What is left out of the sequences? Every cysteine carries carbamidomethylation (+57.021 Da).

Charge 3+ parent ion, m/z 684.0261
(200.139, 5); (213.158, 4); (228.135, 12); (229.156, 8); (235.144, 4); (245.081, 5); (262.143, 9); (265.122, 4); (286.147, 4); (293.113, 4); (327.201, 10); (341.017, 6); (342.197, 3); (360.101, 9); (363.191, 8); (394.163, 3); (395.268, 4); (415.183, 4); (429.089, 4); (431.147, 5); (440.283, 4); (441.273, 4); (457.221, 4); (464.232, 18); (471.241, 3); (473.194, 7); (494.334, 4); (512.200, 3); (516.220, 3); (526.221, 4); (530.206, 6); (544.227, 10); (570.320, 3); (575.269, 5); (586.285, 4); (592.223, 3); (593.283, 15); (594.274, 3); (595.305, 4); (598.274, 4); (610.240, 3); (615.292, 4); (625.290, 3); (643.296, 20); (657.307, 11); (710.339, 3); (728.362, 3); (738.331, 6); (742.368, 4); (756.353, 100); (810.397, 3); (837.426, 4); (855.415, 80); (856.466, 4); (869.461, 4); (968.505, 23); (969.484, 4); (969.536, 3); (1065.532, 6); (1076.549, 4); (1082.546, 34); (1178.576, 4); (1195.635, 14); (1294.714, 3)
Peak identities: y2 +DK (262.143), y3 +T (363.191), y4 +T (464.232), y5 +E (593.283), y6 +Y (756.353), y7 +V (855.415), y8 +L (968.505), y9 +N (1082.546), b3 +VAD (286.147), b4 +E (415.183), b5 +D (530.206), b6 +L (643.296), b11 (1195.635), b12 +V (1294.714), y5-H2O (575.269), y6-H2O (738.331), y10-NH3 (1178.576), b5-H2O (512.200), b6-H2O (625.290), b8-H2O (837.426), b10-NH3 (1065.532), int LN-CO (200.139), int LN (228.135), int YE-CO (265.122), int YE (293.113), int YET (394.163), int DLIV (441.273), int DEDL (473.194)
Best candidate: VADEDLIVLNLVYETTDK (prob. 99%)
Mods: none
Formula: C91H148N20O33
Explained intensity: 71%
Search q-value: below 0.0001
From protein: Anterior gradient 2 (agr2, A0A060XSU3)
Residues: 95-112
Protein's organism: Oncorhynchus mykiss
Residues whose order the peaks leave open: V1-D3, I7-L9, D17-K18

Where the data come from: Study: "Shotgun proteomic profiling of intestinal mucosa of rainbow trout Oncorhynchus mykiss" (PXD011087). The sample under study is from Oncorhynchus mykiss. The sample: material: posterior intestinal mucosa; treatment: Yersinia ruckeri biotype 2 (A7959-11) bath exposure; time: 3 days post exposure; extract: FASP tryptic digest. Protein cleavage by trypsin. Measurements were performed with TripleTOF 5600 as the instrument.